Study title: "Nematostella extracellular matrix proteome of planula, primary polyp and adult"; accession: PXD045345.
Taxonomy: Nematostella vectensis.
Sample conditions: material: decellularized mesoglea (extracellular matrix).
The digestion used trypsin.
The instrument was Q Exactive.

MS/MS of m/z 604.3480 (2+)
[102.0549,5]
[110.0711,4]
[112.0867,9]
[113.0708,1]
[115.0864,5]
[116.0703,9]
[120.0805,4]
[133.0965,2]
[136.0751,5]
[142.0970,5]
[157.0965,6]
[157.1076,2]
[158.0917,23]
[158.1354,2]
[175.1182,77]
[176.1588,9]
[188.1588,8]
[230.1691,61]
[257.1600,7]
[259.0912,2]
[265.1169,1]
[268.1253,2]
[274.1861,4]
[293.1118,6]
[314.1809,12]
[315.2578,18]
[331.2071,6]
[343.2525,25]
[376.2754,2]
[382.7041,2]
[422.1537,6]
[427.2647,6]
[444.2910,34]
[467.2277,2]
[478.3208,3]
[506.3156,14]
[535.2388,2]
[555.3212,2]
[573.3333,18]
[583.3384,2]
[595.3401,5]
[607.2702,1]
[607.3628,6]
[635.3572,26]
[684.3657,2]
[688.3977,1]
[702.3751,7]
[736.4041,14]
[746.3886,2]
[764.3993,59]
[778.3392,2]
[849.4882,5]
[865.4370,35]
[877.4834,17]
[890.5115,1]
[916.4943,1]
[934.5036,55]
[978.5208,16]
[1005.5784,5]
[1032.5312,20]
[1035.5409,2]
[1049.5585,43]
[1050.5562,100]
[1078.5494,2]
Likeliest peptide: (+229.16)-LYEELGVR
Estimated confidence: very strong, 99%
Elemental formula: C52[13C]4H91N12[15N]O16 | Error: +0.3 ppm | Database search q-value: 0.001 | Protein match: VWFA domain-containing protein (NEMVEDRAFT_v1g245710, A7SJN0) | Species: Nematostella vectensis | Neutral mass: 1206.681 Da | Order not shown by the fragments: none
Peak assignments: 102.0549 [E immonium], 112.0867 [R-17 immonium], 136.0751 [Y immonium], 157.0965 [int GV], 157.1076 [y1-18], 158.0917 [y1-17], 175.1182 [y1], 230.1691 [whole tag], 257.1600 [y2-17], 259.0912 [int EE], 265.1169 [int YE-28], 274.1861 [y2], 293.1118 [int YE], 314.1809 [y3-17], 315.2578 [a1], 331.2071 [y3], 343.2525 [b1], 422.1537 [int YEE], 427.2647 [y4-17], 444.2910 [y4], 478.3208 [a2], 506.3156 [b2], 535.2388 [int YEEL], 555.3212 [y5-18], 573.3333 [y5], 595.3401 [precursor-18(2+)], 607.3628 [a3], 635.3572 [b3], 684.3657 [y6-18], 702.3751 [y6], 736.4041 [a4], 746.3886 [b4-18], 764.3993 [b4], 849.4882 [a5], 865.4370 [y7], 877.4834 [b5], 916.4943 [b6-18], 934.5036 [b6]